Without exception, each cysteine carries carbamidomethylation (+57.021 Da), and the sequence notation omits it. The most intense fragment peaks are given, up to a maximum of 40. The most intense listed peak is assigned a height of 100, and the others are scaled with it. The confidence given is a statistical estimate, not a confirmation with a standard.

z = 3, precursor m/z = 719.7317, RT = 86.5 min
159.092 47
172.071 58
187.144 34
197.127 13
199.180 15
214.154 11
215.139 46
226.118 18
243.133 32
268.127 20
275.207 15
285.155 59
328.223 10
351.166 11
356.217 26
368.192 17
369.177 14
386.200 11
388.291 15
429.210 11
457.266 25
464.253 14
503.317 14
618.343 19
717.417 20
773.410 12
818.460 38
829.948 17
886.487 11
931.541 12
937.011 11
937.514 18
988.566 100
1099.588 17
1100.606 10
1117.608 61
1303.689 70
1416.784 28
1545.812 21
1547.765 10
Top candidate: NGLTLIELWEGLTVDDIKK [99%]
Modified residues: none | Precursor error: +0.2 ppm | Intensity explained: 89% | Bonds covered: 15 of 18 | Observed mass: 2156.173 Da | Stretches of unproven order: N1-G2, E7-L8
Peak assignments: 159.092: immonium W; 172.071: b2; 187.144: internal LT-CO; 197.127: internal LT-H2O; 215.139: internal LT; 243.133: internal IE; 268.127: b3-NH3; 275.207: y2; 285.155: b3; 328.223: internal LTL; 356.217: internal LIE; 368.192: b4-H2O; 369.177: b4-NH3; 386.200: b4; 388.291: y3; 429.210: internal ELW; 457.266: y8-H2O^2; 503.317: y4; 618.343: y5; 717.417: y6; 773.410: y13^2; 818.460: y7; 829.948: y14^2; 886.487: y15^2; 931.541: y8; 937.011: y16^2; 937.514: y16^2 13C; 988.566: y9; 1099.588: y10-H2O; 1117.608: y10; 1303.689: y11; 1545.812: y13

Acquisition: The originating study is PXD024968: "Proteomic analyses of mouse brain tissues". Source species: Mus musculus. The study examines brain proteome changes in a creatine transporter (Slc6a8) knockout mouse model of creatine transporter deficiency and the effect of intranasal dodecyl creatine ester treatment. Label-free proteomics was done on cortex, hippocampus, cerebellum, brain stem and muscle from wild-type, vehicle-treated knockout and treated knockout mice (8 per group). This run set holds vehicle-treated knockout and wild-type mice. The protein sample was treated with trypsin for digestion. Acquired on Q Exactive HF with HCD.